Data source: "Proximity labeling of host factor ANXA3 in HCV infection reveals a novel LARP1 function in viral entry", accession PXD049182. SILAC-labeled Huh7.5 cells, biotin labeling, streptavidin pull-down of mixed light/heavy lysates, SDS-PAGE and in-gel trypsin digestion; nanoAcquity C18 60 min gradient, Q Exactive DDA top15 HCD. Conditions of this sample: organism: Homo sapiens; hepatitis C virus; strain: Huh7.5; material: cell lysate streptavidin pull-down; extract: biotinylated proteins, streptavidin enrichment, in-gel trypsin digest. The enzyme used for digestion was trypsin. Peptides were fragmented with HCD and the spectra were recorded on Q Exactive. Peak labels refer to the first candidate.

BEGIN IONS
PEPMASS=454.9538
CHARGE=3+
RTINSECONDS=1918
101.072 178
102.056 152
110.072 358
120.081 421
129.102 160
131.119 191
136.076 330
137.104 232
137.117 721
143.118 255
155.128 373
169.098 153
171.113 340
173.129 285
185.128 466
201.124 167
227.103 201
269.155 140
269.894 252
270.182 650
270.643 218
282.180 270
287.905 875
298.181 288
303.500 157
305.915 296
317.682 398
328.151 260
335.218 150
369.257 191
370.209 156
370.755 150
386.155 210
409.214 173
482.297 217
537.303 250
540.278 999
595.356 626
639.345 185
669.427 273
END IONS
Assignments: imm E 102.056, b2 2+ 137.117, y1 155.128, y5 2+ 298.181, int(PET) 328.151, b6 2+ 335.218, y3 369.257, y10-NH3 2+ 537.303, y5 595.356, b6 669.427
Ranking:
#1 K(+8.01)K(+8.01)EVPAVPETLK(+8.01) 0.45